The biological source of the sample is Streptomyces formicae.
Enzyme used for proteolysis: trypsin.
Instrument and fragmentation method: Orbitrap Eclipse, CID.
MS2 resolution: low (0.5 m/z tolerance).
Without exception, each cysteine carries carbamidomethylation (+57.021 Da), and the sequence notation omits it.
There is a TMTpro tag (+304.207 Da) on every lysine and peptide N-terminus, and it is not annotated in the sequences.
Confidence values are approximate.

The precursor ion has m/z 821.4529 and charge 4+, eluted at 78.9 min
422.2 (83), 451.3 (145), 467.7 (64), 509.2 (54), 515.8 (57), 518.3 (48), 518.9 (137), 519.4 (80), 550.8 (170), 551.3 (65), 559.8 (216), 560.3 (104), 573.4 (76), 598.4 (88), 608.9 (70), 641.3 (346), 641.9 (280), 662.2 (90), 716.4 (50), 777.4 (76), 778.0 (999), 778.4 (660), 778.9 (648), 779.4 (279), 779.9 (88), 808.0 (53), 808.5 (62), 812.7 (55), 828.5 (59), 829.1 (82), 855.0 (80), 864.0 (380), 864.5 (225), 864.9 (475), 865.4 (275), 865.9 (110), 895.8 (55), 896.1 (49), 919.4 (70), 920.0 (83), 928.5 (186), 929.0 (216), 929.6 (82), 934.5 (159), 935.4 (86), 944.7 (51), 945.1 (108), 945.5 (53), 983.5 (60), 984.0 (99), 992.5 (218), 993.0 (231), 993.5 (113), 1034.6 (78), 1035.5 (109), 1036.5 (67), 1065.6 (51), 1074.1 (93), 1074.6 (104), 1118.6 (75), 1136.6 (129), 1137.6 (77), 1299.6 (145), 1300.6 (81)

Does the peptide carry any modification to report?
The answer is no.

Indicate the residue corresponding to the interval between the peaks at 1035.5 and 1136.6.
With a residue mass of 101.0, threonine (T) matches the gap of 101.1.

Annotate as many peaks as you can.
m/z 451.3: y1+
m/z 515.8: y3++
m/z 518.3: a3+
m/z 573.4: y4++
m/z 598.4: y2+
m/z 608.9: y5++
m/z 662.2: y12+++
m/z 778.0: y8++
m/z 828.5: y9++
m/z 855.0: y10-H2O++
m/z 864.0: y10++
m/z 864.9: b13++
m/z 929.0: y11++
m/z 934.5: b6+
m/z 935.4: b6+ isotope
m/z 983.5: y12-H2O++
m/z 993.0: y12++
m/z 1035.5: b7+
m/z 1036.5: b7+ isotope
m/z 1074.6: y13++
m/z 1136.6: b8+
m/z 1137.6: b8+ isotope
m/z 1299.6: b9+
m/z 1300.6: b9+ isotope

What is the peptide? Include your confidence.
AVAECVTTYQEATPQLADKFK - firm, 99%

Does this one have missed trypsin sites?
After K19; 1 in total.

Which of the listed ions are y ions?
y1, y2, y3, y4, y5, y8, y9, y10, y11, y12 and y13.